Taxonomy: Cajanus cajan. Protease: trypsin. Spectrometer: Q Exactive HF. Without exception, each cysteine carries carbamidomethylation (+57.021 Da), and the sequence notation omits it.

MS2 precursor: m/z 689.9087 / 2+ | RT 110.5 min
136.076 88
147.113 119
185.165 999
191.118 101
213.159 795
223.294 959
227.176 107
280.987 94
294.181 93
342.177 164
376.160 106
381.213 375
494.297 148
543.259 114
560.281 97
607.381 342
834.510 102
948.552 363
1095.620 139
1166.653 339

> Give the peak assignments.
y1 at 147.113, a2 at 185.165, b2 at 213.159, int. LL at 227.176, y2 at 294.181, int. NNL at 342.177, int. FNN at 376.160, y3 at 381.213, y4 at 494.297, y5 at 607.381, y7 at 834.510, y8 at 948.552, y9 at 1095.620, y10 at 1166.653

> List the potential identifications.
VLAFNNLLISFK
Chance of being right: 99%
Other candidates: nothing close

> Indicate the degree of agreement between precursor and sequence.
m/z (calc) = 689.9083; error = +0.6 ppm.